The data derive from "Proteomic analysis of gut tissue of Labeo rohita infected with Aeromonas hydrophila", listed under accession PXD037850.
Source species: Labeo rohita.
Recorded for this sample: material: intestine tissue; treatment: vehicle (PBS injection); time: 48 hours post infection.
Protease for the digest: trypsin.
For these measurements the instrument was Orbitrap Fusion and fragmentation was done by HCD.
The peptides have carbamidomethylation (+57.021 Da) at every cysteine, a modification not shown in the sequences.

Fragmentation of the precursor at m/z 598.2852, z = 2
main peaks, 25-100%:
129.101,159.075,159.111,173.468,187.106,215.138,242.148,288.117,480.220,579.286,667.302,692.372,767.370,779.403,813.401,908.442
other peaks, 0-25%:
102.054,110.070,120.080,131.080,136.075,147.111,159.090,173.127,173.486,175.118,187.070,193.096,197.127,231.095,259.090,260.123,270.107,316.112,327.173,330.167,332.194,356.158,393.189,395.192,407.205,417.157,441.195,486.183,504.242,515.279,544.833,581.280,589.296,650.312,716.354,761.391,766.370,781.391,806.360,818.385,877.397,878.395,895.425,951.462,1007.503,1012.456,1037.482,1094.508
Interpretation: TGEESLVSSMR
How sure: 99%
Mods: none
Calculated mass: 1194.5551 Da
Precursor mass error: +0.7 ppm
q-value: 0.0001
Labelled peaks: y7 (779.403); y5 (579.286); y4 (480.220); y8 (908.442); b2 (159.075); int(VS-CO) (159.111); b3 (288.117); y6 (692.372); int(VS) (187.106); y10 (1094.508); y1 (175.118); immonium E (102.054); y9 (1037.482); int(GE) (187.070); int(EE) (259.090); a2 (131.080); int(GEE) (316.112); b3-H2O (270.107); b5-H2O (486.183); b4 (417.157); y3 (393.189); y7-H2O (761.391); int(EE-CO) (231.095); a3 (260.123); int(ESL) (330.167)